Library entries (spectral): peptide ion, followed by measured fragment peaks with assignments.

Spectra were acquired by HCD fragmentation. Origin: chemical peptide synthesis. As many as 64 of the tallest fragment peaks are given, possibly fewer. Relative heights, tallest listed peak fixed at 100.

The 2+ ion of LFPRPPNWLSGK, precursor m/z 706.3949
129.102 : 18 = y1-H2O
147.112 : 9 = y1
204.134 : 12 = y2
233.165 : 21 = a2
243.115 : 4
261.159 : 12 = b2
291.167 : 25 = y3
404.248 : 5 = y4
416.213 : 4
514.312 : 13 = b4
515.323 : 5
536.270 : 3
567.317 : 5 = y10-H2O^2
567.811 : 8 = y10-NH3^2
576.320 : 100 = y10^2
590.323 : 4 = y5
633.338 : 5 = b11^2
641.800 : 10
649.301 : 3
649.861 : 8 = y11^2
660.327 : 4
673.345 : 4
673.848 : 30
674.335 : 19
674.705 : 8
677.338 : 4
677.853 : 8
678.369 : 6
683.349 : 4
683.876 : 8
684.363 : 4
688.349 : 7
696.721 : 4
696.842 : 24
697.368 : 37
697.594 : 4
697.879 : 40 = parent-NH3^2
700.325 : 4
700.697 : 4
701.019 : 5
701.368 : 4
701.582 : 6
702.126 : 5
702.350 : 4
704.207 : 3
716.023 : 4
822.466 : 4 = b7
898.481 : 19 = y8
948.167 : 5
948.939 : 4
963.385 : 4
996.634 : 4
1008.541 : 8 = b8
1021.485 : 4
1035.526 : 4
1054.558 : 4
1116.252 : 4
1121.613 : 19 = b9
1151.631 : 29 = y10
1169.657 : 4
1208.652 : 11 = b10
1254.658 : 4
1283.647 : 7
1284.680 : 4
Estimated probability: 99%